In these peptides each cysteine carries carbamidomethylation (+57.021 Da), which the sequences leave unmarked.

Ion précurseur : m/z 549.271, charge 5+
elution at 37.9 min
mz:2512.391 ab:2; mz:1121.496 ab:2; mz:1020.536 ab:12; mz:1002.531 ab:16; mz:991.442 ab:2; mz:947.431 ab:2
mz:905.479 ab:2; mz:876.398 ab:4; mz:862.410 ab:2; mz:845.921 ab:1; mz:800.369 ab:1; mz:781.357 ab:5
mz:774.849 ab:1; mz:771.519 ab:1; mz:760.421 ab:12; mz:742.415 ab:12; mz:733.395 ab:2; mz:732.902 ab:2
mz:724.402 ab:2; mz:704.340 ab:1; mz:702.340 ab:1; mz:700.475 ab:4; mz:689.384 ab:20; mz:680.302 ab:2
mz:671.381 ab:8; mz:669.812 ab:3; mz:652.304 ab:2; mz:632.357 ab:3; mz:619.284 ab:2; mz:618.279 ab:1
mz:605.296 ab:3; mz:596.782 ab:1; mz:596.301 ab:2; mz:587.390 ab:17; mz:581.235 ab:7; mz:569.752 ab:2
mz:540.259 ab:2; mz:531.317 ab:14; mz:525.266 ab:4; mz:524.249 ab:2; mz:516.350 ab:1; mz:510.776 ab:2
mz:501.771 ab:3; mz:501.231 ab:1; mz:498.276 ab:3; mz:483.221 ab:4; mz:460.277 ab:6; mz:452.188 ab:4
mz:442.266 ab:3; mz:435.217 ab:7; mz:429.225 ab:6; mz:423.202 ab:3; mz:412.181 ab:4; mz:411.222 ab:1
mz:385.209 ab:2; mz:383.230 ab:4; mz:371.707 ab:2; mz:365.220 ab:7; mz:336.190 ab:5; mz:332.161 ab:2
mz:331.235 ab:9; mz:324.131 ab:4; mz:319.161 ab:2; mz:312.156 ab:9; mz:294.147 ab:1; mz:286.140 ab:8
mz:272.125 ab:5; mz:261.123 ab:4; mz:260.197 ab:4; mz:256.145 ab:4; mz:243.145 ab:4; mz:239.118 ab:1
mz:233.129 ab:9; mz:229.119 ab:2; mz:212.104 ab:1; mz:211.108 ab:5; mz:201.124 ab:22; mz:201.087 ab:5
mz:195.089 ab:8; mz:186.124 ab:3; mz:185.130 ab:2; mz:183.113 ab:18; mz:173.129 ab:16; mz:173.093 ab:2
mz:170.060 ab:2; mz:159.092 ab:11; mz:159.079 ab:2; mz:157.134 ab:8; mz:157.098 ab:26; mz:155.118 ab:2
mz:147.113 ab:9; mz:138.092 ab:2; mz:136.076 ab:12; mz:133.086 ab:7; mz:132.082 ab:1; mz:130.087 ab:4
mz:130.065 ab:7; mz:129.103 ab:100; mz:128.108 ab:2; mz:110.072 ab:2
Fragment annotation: y1 +K = 147.113; y2 +I = 260.197; y3 +A = 331.235; y4 +E = 460.277; y5 +A = 531.317; y6 +T = 632.357; y7 +G = 689.384; y8 +A = 760.421; y10 +PY = 1020.536; y10^2 = 510.776; b2 +GV = 157.098; b3 +E = 286.140; b4 +V = 385.209; b20^3 = 704.340; y1-NH3 = 130.087; y4-H2O = 442.266; y7-H2O^2 = 336.190; y8-H2O = 742.415; y8-H2O^2 = 371.707; y9-H2O = 905.479; y10-H2O = 1002.531; y10-H2O^2 = 501.771; a2 = 129.103; internal AI-CO = 157.134; internal TA = 173.093; internal VT-CO = 173.129; internal VT-H2O = 183.113; internal AI = 185.130; internal GK = 186.124; internal GH = 195.089; internal AE = 201.087; internal VT = 201.124; internal VE-H2O = 211.108; internal VE = 229.119; internal PY-CO = 233.129; internal GGK = 243.145; internal PY = 261.123; internal AEA = 272.125; internal GHE = 324.131; internal PYA = 332.161; internal VGHE = 423.202; internal GGKW = 429.225; internal GHEQ = 452.188; Imm-H = 110.072; Imm-Y = 136.076; Imm-W = 159.092
Proposed sequence: GVEVTVGHEQEEGGKWPYAGTAEAIK
Estimated confidence: 0.90
Calculated mass: 2741.3297 Da; Matched intensity: 72%; Bond coverage: 12 of 25; Protein match: Glutamine amidotransferase-like class 1 domain-containing protein 3, mitochondrial (GATD3, P0DPI2); Residues the ladder does not order: G1-V2, T5-W16, P17-Y18

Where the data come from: The specimen is from Homo sapiens. enzyme=trypsin. The technique used to fragment the peptides was HCD.